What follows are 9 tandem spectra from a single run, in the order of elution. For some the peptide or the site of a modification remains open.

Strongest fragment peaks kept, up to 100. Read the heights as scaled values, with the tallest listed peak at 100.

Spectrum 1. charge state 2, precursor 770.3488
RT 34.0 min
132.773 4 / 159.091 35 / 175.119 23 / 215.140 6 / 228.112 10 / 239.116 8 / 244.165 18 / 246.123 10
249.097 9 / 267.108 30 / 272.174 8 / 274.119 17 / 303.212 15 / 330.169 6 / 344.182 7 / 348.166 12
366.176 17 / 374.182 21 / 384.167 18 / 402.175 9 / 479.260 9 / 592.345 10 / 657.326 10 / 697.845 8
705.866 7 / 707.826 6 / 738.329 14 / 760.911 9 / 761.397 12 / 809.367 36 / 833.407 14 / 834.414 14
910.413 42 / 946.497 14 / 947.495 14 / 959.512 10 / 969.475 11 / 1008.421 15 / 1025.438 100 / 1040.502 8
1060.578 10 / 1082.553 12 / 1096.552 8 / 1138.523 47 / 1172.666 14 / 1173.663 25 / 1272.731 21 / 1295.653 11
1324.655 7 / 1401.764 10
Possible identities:
- GASWIDTAD[Dehydrated]GSANHR | doubtful, 30%
- GASWIDTADGS[Dehydrated]ANHR | doubtful, 10%
The fragments leave the site open.
Identified fragments (first sequence):
y1: 175.119
y7: 738.329
y8: 809.367
y9: 910.413
y10: 1025.438
y11: 1138.523
b4: 402.175
y10-NH3: 1008.421
b4-H2O: 384.167
a4: 374.182
SW-CO internal: 246.123
SW internal: 274.119
imm. W: 159.091

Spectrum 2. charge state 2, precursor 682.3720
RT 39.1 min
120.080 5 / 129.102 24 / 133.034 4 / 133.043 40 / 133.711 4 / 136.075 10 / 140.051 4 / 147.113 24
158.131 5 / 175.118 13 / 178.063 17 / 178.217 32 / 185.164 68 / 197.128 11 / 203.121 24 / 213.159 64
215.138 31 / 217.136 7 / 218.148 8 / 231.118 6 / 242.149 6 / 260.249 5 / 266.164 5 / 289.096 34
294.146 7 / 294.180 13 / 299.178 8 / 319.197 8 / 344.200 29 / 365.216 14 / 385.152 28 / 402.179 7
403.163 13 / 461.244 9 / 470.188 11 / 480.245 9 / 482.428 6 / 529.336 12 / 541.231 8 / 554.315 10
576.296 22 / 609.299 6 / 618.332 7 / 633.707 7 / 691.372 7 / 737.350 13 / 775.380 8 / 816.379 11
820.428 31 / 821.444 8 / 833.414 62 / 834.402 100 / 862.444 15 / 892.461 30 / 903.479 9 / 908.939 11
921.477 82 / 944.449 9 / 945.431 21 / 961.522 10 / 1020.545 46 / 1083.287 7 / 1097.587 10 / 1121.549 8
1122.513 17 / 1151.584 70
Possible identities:
- VIMVTGD[Dehydrated]HPITAK | fairly confident, 85%
Mods: dehydration on D7; Chemical formula: C61H102N16O17S
Identified fragments:
y1: 147.113
y2: 218.148
y3: 319.197
y5: 529.336
y8: 820.428
y9: 921.477
y9++: 461.244
y10: 1020.545
y11: 1151.584
y11++: 576.296
b2: 213.159
b3: 344.200
y1-H2O: 129.102
a2: 185.164

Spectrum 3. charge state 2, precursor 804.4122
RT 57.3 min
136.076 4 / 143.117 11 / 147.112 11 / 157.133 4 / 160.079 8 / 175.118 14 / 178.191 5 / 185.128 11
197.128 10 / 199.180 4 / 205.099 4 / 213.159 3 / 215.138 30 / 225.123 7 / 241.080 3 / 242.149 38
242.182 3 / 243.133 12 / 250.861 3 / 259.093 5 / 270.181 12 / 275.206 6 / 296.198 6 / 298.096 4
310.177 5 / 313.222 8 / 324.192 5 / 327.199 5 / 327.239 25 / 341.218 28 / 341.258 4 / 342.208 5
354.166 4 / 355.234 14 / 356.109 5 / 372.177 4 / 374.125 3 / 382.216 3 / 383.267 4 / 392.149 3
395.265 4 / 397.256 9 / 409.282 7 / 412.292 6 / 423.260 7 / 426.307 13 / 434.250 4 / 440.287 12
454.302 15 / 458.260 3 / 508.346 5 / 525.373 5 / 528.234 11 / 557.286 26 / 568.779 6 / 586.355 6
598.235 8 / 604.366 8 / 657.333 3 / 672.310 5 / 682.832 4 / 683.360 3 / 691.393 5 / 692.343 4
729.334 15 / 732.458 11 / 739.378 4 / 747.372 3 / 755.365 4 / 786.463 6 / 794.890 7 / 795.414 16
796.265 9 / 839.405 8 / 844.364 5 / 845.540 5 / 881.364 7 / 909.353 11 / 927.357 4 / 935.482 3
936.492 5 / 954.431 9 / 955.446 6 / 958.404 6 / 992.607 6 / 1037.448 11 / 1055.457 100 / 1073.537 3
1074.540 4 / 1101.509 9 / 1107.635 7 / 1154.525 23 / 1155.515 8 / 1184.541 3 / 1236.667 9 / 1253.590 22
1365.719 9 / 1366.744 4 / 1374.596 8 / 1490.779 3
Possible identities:
- LAGIVVPNDGN[Deamidated]C[Carbamidomethyl]HLK | confident, 99%
Mods: deamidation on N11 and carbamidomethylation on C12; Chemical formula: C69H114N20O22S; Organism: Homo sapiens
Identified fragments:
y1: 147.112
y3: 397.256
y4: 557.286
y5: 672.310
y6: 729.334
y7: 844.364
y8: 958.404
y9: 1055.457
y9++: 528.234
y10: 1154.525
y11: 1253.590
b2: 185.128
b3: 242.149
b4: 355.234
b5: 454.302
y9-H2O: 1037.448
a2: 157.133
a4: 327.239
a5: 426.307
p-H2O++: 795.414
GIV internal: 270.181
VVP internal: 296.198
AGIV internal: 341.218
IVVP internal: 409.282

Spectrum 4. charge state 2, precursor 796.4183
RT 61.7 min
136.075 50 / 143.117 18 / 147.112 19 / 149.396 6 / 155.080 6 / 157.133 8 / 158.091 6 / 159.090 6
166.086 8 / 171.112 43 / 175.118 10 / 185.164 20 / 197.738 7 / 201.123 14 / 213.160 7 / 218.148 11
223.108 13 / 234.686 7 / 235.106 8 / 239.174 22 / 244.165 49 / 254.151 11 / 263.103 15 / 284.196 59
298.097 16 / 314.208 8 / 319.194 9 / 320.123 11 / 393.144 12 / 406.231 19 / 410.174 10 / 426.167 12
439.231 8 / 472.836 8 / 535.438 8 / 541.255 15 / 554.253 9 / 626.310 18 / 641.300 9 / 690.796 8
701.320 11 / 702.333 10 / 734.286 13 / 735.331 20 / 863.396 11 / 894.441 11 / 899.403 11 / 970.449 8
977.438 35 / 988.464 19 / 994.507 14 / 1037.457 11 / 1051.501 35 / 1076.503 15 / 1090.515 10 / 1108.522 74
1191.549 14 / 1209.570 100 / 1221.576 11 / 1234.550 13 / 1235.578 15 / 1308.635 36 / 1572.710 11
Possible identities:
- VAIVTGGTD[Dehydrated]GIGYSTAK | leaning, 65%
- VAIVTGGT[Dehydrated]DGIGYSTAK | doubtful, 20%
The fragments leave the site open.
Organism: Homo sapiens
Identified fragments (first sequence):
y1: 147.112
y2: 218.148
y3: 319.194
y4: 406.231
y6: 626.310
y11: 1051.501
y12: 1108.522
y13: 1209.570
y14: 1308.635
b2: 171.112
b3: 284.196
y2-NH3: 201.123
y12-H2O: 1090.515
y13-H2O: 1191.549
a2: 143.117
IV-CO internal: 185.164
IV internal: 213.160
IVT internal: 314.208
imm. Y: 136.075

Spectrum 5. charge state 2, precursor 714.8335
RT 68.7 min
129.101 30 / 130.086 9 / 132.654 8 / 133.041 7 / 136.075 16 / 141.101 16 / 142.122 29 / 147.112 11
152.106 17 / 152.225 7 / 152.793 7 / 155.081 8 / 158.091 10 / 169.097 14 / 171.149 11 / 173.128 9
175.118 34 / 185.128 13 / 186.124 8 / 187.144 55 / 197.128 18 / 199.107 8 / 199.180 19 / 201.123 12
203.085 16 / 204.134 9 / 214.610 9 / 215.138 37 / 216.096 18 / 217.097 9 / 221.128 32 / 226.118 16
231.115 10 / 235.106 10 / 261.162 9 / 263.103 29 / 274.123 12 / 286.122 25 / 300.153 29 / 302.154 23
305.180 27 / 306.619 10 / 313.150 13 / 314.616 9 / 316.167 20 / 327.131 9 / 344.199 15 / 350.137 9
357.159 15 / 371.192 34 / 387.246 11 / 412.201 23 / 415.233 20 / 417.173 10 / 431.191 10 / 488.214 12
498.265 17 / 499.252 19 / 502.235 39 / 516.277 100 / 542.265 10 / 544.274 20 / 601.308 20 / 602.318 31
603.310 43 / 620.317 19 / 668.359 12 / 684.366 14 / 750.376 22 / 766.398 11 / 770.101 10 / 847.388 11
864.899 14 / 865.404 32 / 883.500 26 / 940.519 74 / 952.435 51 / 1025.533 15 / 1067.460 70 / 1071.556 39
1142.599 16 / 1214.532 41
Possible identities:
- LTFDSS[Formyl]FSPNTGK | fairly confident, 90%
Mods: formylation on S6; Chemical formula: C63H93N15O23; Organism: Homo sapiens
Identified fragments:
y1: 147.112
y2: 204.134
y3: 305.180
y5: 516.277
y6: 603.310
y7: 750.376
y8: 865.404
y9: 952.435
y10: 1067.460
y11: 1214.532
b2: 215.138
y1-H2O: 129.101
y1-NH3: 130.086
y2-H2O: 186.124
y5-H2O: 498.265
y5-NH3: 499.252
y8-H2O: 847.388
b2-H2O: 197.128
b3-H2O: 344.199
a2: 187.144
PNT internal: 313.150
FDS internal: 350.137

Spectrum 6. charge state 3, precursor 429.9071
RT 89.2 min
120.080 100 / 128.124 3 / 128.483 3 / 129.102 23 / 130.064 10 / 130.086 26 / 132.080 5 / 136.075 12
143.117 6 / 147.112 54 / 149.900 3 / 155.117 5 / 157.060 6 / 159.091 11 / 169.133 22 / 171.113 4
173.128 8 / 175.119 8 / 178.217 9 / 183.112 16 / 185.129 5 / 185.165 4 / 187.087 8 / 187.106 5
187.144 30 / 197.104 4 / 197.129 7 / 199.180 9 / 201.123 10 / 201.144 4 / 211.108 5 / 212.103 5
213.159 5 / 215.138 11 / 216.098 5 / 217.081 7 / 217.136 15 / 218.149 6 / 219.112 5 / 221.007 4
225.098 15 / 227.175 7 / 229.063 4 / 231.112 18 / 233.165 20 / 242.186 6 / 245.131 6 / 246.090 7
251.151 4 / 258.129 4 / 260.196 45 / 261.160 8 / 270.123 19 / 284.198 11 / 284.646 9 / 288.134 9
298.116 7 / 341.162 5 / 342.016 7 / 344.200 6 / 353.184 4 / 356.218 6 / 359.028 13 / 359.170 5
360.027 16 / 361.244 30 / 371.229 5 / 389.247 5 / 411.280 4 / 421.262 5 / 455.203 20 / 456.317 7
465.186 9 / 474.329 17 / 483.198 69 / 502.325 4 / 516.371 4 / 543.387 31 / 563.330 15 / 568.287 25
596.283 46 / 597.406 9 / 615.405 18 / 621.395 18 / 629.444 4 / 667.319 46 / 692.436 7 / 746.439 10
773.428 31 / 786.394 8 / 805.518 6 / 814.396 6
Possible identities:
- [Glu->pyro-Glu]-EFSHIAFLTIK | leaning, 75%
Identified fragments:
y1: 147.112
y2: 260.196
y3: 361.244
y4: 474.329
y5: 621.395
y6: 692.436
y7: 805.518
b4: 483.198
b5: 596.283
b6: 667.319
b7: 814.396
y1-H2O: 129.102
y1-NH3: 130.086
y2-H2O: 242.186
y4-H2O: 456.317
b4-H2O: 465.186
a2: 231.112
a4: 455.203
a5: 568.287
a7: 786.394
IA internal: 185.129
LT-CO internal: 187.144
SH-CO internal: 197.104
LT-H2O internal: 197.129
LT internal: 215.138
AF internal: 219.112
SH internal: 225.098
FL-CO internal: 233.165
HI internal: 251.151
FL internal: 261.160
imm. F: 120.080

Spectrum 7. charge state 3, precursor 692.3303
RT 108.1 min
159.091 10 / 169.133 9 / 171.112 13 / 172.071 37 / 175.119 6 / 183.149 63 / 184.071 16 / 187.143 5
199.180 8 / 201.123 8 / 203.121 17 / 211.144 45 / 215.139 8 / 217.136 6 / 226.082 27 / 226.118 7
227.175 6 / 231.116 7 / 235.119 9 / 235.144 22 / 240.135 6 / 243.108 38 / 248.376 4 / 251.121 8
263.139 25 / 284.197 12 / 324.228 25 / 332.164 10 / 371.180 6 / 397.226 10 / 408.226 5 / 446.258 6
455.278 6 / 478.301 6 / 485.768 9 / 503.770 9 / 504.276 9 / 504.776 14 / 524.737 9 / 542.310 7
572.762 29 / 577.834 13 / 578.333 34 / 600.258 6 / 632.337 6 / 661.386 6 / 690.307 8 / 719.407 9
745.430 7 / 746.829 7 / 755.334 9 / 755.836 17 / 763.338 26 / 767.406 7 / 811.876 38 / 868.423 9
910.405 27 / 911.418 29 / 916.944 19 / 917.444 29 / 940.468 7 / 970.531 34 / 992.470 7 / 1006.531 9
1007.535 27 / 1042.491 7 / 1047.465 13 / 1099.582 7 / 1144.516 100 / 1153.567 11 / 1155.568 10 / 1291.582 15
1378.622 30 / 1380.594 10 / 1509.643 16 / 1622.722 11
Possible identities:
- NGAPIIMSFPHFYQAD[Dehydrated]ER | leaning, 75%
- NGAPIIMSFPHFYQADE[Dehydrated]R | doubtful, 10%
The fragments leave the site open.
Organism: Homo sapiens
Identified fragments (first sequence):
y1: 175.119
y6: 763.338
y7: 910.405
y8: 1047.465
y9: 1144.516
y9++: 572.762
y10: 1291.582
y11: 1378.622
y12: 1509.643
y12++: 755.334
y13++: 811.876
y14++: 868.423
y15++: 916.944
b2: 172.071
b3: 243.108
b3-NH3: 226.082
GAP internal: 226.118
PII internal: 324.228
IMS internal: 332.164
y15++ 13C: 917.444

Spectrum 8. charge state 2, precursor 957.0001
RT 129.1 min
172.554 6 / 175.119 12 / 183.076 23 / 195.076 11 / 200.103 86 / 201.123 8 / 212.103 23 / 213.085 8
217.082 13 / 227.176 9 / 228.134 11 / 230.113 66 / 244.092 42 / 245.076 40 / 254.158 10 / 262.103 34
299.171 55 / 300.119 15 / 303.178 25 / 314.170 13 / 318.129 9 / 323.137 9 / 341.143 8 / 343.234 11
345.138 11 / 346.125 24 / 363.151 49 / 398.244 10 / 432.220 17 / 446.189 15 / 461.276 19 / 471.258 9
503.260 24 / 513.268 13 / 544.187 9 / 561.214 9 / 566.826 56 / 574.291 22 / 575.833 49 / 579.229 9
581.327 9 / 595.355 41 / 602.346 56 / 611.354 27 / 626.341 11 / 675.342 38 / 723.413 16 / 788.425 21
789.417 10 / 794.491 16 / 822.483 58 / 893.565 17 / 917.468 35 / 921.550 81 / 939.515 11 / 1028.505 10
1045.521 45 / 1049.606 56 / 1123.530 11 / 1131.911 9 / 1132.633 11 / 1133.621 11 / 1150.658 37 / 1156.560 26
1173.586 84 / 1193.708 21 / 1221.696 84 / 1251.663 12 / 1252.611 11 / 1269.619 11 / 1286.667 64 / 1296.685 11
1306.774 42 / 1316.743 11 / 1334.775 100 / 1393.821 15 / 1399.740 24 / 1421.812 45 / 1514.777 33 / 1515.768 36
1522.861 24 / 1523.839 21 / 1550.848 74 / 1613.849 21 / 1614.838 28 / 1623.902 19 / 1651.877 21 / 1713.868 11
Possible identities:
- AQVVDLLQQELTAAEQR via the M+1 peak | leaning, 80%
Identified fragments:
y1: 175.119
y2: 303.178
y3: 432.220
y4: 503.260
y5: 574.291
y6: 675.342
y7: 788.425
y8: 917.468
y9: 1045.521
y10: 1173.586
y11: 1286.667
y12: 1399.740
y13: 1514.777
y14: 1613.849
b2: 200.103
b3: 299.171
b4: 398.244
b5: 513.268
y9-NH3: 1028.505
y10-NH3: 1156.560
b2-NH3: 183.076
VVD internal: 314.170
y13 13C: 1515.768
y14 13C: 1614.838

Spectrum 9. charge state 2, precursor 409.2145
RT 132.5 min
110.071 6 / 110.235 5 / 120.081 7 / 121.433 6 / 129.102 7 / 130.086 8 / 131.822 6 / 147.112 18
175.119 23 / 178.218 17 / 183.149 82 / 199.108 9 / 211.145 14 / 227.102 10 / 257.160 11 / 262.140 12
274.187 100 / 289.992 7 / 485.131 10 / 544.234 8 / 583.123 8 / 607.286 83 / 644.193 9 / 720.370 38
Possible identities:
- PLSMDVR | fairly confident, 90%
- PIGM[Oxidation]IDR | doubtful, 5%
More than one peptide fits the precursor and some of the fragments.
Mods: none; Chemical formula: C34H60N10O11S; Organism: Homo sapiens
Identified fragments (first sequence):
y1: 175.119
y2: 274.187
y5: 607.286
y6: 720.370
b2: 211.145
y2-NH3: 257.160
a2: 183.149

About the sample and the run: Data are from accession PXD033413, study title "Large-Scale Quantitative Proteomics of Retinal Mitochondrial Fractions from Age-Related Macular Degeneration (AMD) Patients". Sample from Homo sapiens. Recorded for this sample: material: retinal pigment epithelium, organelle-enriched fraction; clinical group: no AMD (Minnesota Grading System stage 1). Proteins were subjected to digestion with trypsin. Instrument for these spectra: Orbitrap Fusion Lumos.